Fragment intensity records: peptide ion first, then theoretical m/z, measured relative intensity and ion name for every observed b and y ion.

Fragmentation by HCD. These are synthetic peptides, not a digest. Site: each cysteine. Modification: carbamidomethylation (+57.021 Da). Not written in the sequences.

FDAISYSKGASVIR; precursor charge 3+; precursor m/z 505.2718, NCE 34
602.362 <999> "y6"
263.103 <899> "b2"
534.296 <899> "y10²⁺"
817.489 <539> "y8"
626.356 <480> "y12²⁺"
334.140 <370> "b3"
1067.584 <350> "y10"
683.870 <340> "y13²⁺"
409.248 <290> "y8²⁺"
590.838 <290> "y11²⁺"
730.457 <270> "y7"
490.780 <240> "y9²⁺"
175.119 <200> "y1"
365.732 <170> "y7²⁺"
980.552 <160> "y9"
474.303 <150> "y4"
545.341 <120> "y5"
288.203 <60> "y2"
387.271 <40> "y3"
1180.668 <10> "y11"

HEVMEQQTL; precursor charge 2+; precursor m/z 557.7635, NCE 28
754.319 <999> "b6"
626.260 <989> "b5"
882.377 <869> "b7"
233.150 <779> "y2"
497.218 <709> "b4"
267.109 <390> "b2"
492.216 <370> "b8²⁺"
366.177 <350> "b3"
377.663 <350> "b6²⁺"
132.102 <280> "y1"
313.634 <150> "b5²⁺"
441.692 <150> "b7²⁺"
983.425 <130> "b8"
361.208 <70> "y3"

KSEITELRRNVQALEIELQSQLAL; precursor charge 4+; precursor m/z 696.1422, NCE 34
670.704 <999> "b17³⁺"
1005.553 <500> "b17²⁺"
627.690 <200> "b16³⁺"
203.139 <190> "y2"
708.399 <180> "b18³⁺"
1062.095 <180> "b18²⁺"
589.995 <150> "b15³⁺"
884.489 <150> "b15²⁺"
132.102 <130> "y1"
751.085 <120> "b19³⁺"
780.096 <80> "b20³⁺"
941.031 <80> "b16²⁺"
1126.124 <40> "b19²⁺"
316.223 <30> "y3"
1169.640 <30> "b20²⁺"
688.351 <20> "b6"
819.968 <20> "b14²⁺"
822.782 <20> "b21³⁺"
1233.669 <20> "b21²⁺"
860.477 <10> "b22³⁺"

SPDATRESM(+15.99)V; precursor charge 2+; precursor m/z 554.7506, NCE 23
496.211 <999> "b9²⁺"
511.235 <889> "y9²⁺"
924.409 <589> "y8"
738.345 <420> "y6"
809.382 <280> "y7"
185.092 <270> "b2"
300.119 <260> "b3"
371.156 <250> "b4"
844.380 <200> "b8"
265.122 <180> "y2"
757.348 <140> "b7"
991.415 <120> "b9"
462.708 <100> "y8²⁺"
637.297 <100> "y5"
352.154 <90> "y3"
628.305 <80> "b6"
472.204 <70> "b5"
118.086 <40> "y1"
422.693 <40> "b8²⁺"
1021.462 <40> "y9"